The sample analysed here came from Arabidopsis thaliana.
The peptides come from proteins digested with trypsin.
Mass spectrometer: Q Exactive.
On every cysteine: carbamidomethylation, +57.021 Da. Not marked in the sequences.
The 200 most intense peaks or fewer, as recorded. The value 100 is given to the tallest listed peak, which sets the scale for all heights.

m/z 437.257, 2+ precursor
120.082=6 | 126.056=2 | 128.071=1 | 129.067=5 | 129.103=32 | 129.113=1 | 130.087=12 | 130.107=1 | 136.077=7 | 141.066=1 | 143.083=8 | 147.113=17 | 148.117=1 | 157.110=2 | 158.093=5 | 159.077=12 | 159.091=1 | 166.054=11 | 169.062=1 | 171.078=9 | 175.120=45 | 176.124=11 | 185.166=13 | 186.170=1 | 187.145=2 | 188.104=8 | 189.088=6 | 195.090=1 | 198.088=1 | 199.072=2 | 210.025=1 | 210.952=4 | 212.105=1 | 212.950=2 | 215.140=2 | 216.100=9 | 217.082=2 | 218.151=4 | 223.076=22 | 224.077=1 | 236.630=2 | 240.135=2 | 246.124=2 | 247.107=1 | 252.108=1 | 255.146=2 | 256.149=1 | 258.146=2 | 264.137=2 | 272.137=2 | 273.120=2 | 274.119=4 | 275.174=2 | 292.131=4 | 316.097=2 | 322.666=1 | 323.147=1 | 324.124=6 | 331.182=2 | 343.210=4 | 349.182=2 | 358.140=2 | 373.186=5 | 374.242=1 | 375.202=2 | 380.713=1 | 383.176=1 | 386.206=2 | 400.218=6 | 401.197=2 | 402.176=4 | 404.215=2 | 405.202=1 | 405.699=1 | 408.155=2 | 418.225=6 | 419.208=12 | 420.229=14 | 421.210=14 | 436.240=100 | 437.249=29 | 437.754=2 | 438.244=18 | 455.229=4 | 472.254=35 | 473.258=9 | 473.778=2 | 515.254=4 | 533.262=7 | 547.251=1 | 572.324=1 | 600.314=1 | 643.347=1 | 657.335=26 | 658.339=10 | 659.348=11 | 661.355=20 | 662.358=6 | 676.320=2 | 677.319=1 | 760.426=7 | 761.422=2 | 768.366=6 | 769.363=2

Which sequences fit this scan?
IVKEEGAK (confidence 99%)

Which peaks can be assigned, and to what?
ion	m/z
y1-H2O	129.103
y1-NH3	130.087
y1-H2O isotope	130.107
y1	147.113
y1 isotope	148.117
a2	185.166
a2 isotope	186.170
y2	218.151
y3-NH3	258.146
y3	275.174
y6-NH3^2+	322.666
y6^2+	331.182
y7^2+	380.713
y4-H2O	386.206
y4	404.215
y5-H2O	515.254
y5	533.262
y6-H2O	643.347
y6	661.355
y6 isotope	662.358
y7	760.426

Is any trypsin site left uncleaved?
1 found, after K3.

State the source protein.
Dihydrolipoyllysine-residue acetyltransferase component 2 of pyruvate dehydrogenase complex, mitochondrial (At3g13930, Q8RWN9), residues 168 to 175; number of other genes with the same peptide: 4.

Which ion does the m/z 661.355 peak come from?
m/z 661.355 is due to y6, that is, the last 6 residues (KEEGAK), charge 1+.

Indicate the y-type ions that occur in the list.
y1, y2, y3, y4, y5, y6 and y7.